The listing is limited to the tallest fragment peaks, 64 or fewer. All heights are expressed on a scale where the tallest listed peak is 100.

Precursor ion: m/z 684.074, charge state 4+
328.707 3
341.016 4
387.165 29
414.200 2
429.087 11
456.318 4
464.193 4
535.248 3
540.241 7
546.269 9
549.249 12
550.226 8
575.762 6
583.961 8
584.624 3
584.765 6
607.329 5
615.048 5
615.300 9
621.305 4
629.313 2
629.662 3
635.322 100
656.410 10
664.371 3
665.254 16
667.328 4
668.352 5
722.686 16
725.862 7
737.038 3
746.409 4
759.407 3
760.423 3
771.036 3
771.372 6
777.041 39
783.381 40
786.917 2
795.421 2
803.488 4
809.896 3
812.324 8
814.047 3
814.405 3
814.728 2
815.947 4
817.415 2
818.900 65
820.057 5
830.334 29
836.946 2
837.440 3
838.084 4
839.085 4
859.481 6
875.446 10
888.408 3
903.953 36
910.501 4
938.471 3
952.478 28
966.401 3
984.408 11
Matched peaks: 668.35 -> y11^2+, 725.86 -> y12^2+ +D, 783.38 -> y13^2+ +D, 818.90 -> y14^2+ +A, 546.27 -> y14^3+, 875.45 -> y15^2+ +L, 583.96 -> y15^3+, 903.95 -> y16^2+ +G, 952.48 -> y17^2+ +P, 635.32 -> y17^3+, 722.69 -> y19^3+ +DF, 777.04 -> y20^3+ +Y, 615.05 -> y21^4+ +Q, 830.33 -> b6, 984.41 -> b8 +PG, 629.31 -> y5-H2O, 809.90 -> y14-H2O^2+, 387.17 -> b3-H2O, 550.23 -> b4-H2O, 665.25 -> b5-H2O, 812.32 -> b6-H2O, 966.40 -> b8-H2O, 615.30 -> y21^4+ 13C
Putative IDs:
  EFQYDFPGLADDTVDFLIEHHPK [90%]
Mods: none; Elemental formula: C127H177N29O39; Monoisotopic mass: 2732.2758 Da; Explained intensity: 74%; Cleavages seen: 10 of 22; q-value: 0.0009; Residues whose order the peaks leave open: E1-F2, D5-F6, T13-K23

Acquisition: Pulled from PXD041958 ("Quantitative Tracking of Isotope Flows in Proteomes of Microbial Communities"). Recorded for this sample: organism: acid mine drainage microbial community; material: biofilm; time: time point 0; setting: laboratory bioreactor, 40 °C, aerobic. Digested with trypsin. Instrument: LTQ Orbitrap Velos, CID.